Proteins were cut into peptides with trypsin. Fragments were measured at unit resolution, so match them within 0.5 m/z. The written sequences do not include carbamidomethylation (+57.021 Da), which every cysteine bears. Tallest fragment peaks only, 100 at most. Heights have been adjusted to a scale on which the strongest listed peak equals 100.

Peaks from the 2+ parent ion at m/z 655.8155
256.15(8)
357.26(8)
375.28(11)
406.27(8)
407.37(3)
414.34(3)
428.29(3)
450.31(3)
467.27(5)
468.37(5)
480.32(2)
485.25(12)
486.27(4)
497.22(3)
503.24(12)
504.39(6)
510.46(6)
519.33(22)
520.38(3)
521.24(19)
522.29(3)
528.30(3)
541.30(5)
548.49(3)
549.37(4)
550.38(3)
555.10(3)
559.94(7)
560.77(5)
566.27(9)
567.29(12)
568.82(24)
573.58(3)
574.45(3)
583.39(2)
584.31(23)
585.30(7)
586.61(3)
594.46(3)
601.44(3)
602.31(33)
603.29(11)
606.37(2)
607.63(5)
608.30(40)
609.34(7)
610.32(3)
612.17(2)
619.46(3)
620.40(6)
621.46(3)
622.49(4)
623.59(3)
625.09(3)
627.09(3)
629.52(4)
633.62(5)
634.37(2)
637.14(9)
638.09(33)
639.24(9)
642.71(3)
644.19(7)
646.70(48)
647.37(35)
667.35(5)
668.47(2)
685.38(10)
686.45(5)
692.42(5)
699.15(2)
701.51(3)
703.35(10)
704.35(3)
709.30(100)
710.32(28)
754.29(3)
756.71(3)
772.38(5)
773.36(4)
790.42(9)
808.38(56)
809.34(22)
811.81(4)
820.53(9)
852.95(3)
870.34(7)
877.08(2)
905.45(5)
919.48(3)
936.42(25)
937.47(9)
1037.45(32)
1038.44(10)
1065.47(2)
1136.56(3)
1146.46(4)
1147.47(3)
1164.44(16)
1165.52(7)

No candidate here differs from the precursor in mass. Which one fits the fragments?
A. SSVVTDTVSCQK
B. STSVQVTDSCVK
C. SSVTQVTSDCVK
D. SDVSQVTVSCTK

Result: C, SSVTQVTSDCVK. Totals of matched b and y ions: 8 for A, 14 for B, 20 for C and 4 for D.

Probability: 99%
Fragment annotation:
y3	406.27
y4	521.24
y5	608.30
y6	709.30
y7	808.38
y8	936.42
y9	1037.45
y9++	519.33
y10++	568.82
b4	375.28
b5	503.24
b6	602.31
b7	703.35
b8	790.42
b9	905.45
b10	1065.47
b11	1164.44
b3-H2O	256.15
b4-H2O	357.26
b5-H2O	485.25
b6-H2O	584.31
b7-H2O	685.38
b8-H2O	772.38
b11-H2O	1146.46
p-H2O++	646.70
y3 iso1	407.37
b5 iso1	504.39
y4 iso1	522.29
b6 iso1	603.29
y5 iso1	609.34
b7-H2O iso1	686.45
b7 iso1	704.35
y6 iso1	710.32
y7 iso1	809.34
y8 iso1	937.47
y9 iso1	1038.44
b11 iso1	1165.52